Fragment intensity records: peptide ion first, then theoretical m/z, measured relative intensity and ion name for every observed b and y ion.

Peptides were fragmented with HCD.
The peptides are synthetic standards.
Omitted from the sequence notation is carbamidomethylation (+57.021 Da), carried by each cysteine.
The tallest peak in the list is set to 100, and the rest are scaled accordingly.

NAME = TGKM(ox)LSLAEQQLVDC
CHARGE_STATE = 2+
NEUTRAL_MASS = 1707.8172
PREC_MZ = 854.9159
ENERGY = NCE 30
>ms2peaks
[179.048,69%] y1+
[287.171,7%] b3+
[294.075,100%] y2+
[393.144,23%] y3+
[434.207,10%] b4+
[506.228,11%] y4+
[538.276,7%] b10++
[547.291,32%] b5+
[602.306,44%] b11++
[634.323,17%] b6+
[658.848,20%] b12++
[747.407,18%] b7+
[818.444,16%] b8+
[947.487,19%] b9+
[1075.545,13%] b10+
[1203.604,15%] b11+
[1316.688,16%] b12+
[1415.756,9%] b13+

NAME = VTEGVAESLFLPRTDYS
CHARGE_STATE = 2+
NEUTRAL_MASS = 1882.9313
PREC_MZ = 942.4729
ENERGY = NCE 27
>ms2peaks
[201.123,7%] b2+
[269.113,3%] y2+
[330.166,2%] b3+
[387.187,21%] b4+
[486.256,12%] b5+
[557.293,9%] b6+
[641.289,3%] y5+
[686.336,8%] b7+
[738.342,100%] y6+
[773.368,3%] b8+
[842.415,1%] y15++
[851.426,36%] y7+
[886.452,5%] b9+
[998.494,47%] y8+
[1033.520,7%] b10+
[1111.578,17%] y9+
[1146.604,4%] b11+
[1198.610,36%] y10+
[1327.653,26%] y11+
[1398.690,45%] y12+
[1497.758,4%] y13+
[1554.780,7%] y14+

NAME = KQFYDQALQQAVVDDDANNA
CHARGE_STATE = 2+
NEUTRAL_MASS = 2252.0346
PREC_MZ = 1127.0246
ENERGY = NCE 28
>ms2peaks
[204.098,16%] y2+
[257.161,8%] b2+
[318.141,41%] y3+
[389.178,16%] y4+
[404.229,14%] b3+
[504.205,10%] y5+
[567.293,23%] b4+
[619.232,9%] y6+
[625.812,16%] b10++
[661.330,40%] b11++
[682.320,38%] b5+
[710.865,19%] b12++
[734.259,27%] y7+
[760.399,8%] b13++
[810.378,31%] b6+
[817.912,3%] b14++
[833.327,52%] y8+
[875.426,4%] b15++
[881.415,55%] b7+
[932.396,18%] y9+
[932.939,6%] b16++
[968.458,12%] b17++
[994.499,100%] b8+
[1003.433,18%] y10+
[1025.479,9%] b18++
[1082.501,9%] b19++
[1122.558,69%] b9+
[1131.491,17%] y11+
[1250.616,46%] b10+
[1259.550,14%] y12+
[1321.654,46%] b11+
[1420.722,54%] b12+
[1519.790,18%] b13+

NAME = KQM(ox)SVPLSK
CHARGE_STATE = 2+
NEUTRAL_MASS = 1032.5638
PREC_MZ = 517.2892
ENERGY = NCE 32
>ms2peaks
[147.113,100%] y1+
[234.145,55%] y2+
[257.161,8%] b2+
[344.178,11%] b6++
[444.282,47%] y4+
[453.242,11%] y8++
[590.297,20%] b5+
[630.382,8%] y6+
[687.349,7%] b6+
[777.417,19%] y7+
[800.433,18%] b7+
[887.466,27%] b8+
[905.476,14%] y8+

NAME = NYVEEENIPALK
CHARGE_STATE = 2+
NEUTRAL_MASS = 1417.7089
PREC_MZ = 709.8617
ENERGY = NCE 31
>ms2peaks
[147.113,16%] y1+
[260.197,11%] y2+
[278.114,55%] b2+
[331.234,5%] y3+
[377.182,40%] b3+
[428.287,100%] y4+
[506.225,4%] b4+
[541.371,6%] y5+
[655.414,9%] y6+
[784.456,13%] y7+
[913.499,25%] y8+
[991.437,6%] b8+
[1042.542,52%] y9+
[1141.610,40%] y10+

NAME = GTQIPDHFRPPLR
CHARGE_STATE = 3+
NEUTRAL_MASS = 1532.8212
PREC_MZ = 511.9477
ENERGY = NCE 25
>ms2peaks
[159.076,7%] b2+
[175.119,2%] y1+
[287.135,16%] b3+
[393.243,1%] y6++
[400.219,5%] b4+
[461.772,9%] y7++
[482.309,3%] y4+
[497.272,1%] b5+
[519.286,2%] y8++
[526.767,1%] b9++
[567.812,100%] y9++
[624.354,29%] y10++
[680.362,5%] b12++
[688.383,22%] y11++

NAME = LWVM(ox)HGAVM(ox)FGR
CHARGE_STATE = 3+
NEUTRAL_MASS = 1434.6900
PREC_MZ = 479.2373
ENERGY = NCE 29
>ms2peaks
[175.119,3%] y1+
[190.108,1%] y3++
[232.140,3%] y2+
[263.626,1%] y4++
[300.171,32%] b2+
[313.160,3%] y5++
[342.170,1%] b5++
[370.681,2%] b6++
[377.189,2%] y7++
[379.209,13%] y3+
[399.239,1%] b3+
[406.200,3%] b7++
[445.719,59%] y8++
[455.734,1%] b8++
[519.236,40%] y9++
[526.244,18%] y4+
[546.274,1%] b4+
[568.771,100%] y10++
[625.313,15%] y5+
[661.810,74%] y11++
[696.350,7%] y6+
[740.355,1%] b6+
[753.371,29%] y7+
[811.392,3%] b7+
[890.430,22%] y8+
[910.460,1%] b8+

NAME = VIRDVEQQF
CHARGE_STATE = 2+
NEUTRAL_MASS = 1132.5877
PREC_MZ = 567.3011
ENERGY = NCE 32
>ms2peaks
[166.086,25%] y1+
[213.160,5%] b2+
[242.648,1%] b4++
[292.182,1%] b5++
[294.145,8%] y2+
[356.703,8%] b6++
[369.261,6%] b3+
[420.732,12%] b7++
[422.203,1%] y3+
[484.288,15%] b4+
[484.762,3%] b8++
[583.356,30%] b5+
[712.399,100%] b6+
[840.457,74%] b7+
[921.442,8%] y7+
[968.516,24%] b8+
[1034.526,1%] y8+

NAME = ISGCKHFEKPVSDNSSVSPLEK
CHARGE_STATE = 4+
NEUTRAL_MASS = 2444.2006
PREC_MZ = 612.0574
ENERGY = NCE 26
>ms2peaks
[147.113,6%] y1+
[201.123,11%] b2+
[243.650,5%] y4++
[258.145,3%] b3+
[276.155,6%] y2+
[287.166,7%] y5++
[336.700,5%] y6++
[342.168,2%] b6++
[380.216,5%] y7++
[389.239,3%] y3+
[415.703,2%] b7++
[418.175,1%] b4+
[423.732,6%] y8++
[428.557,1%] b11+++
[457.568,2%] b12+++
[480.224,1%] b8++
[480.753,1%] y9++
[486.292,35%] y4+
[495.910,16%] b13+++
[533.924,9%] b14+++
[544.271,2%] b9++
[546.270,1%] b5+
[562.935,20%] b15+++
[573.324,92%] y5+
[591.946,13%] b16+++
[592.798,1%] b10++
[624.969,5%] b17+++
[633.986,2%] y17+++
[642.332,7%] b11++
[653.979,6%] b18+++
[672.393,77%] y6+
[679.844,4%] y13++
[683.329,1%] b6+
[685.848,11%] b12++
[724.025,1%] b20+++
[730.028,2%] y19+++
[743.361,26%] b13++
[749.035,35%] y20+++
[759.425,69%] y7+
[767.039,4%] b21+++
[778.046,100%] y21+++
[800.383,22%] b14++
[808.412,2%] y15++
[830.398,1%] b7+
[843.899,18%] b15++
[846.457,25%] y8+
[881.947,3%] y16++
[887.415,24%] b16++
[936.949,6%] b17++
[950.476,4%] y17++
[959.440,2%] b8+
[960.500,8%] y9+
[980.465,4%] b18++
[1075.527,1%] y10+
[1085.533,1%] b20++
[1087.535,2%] b9+
[1162.559,1%] y11+
[1358.680,1%] y13+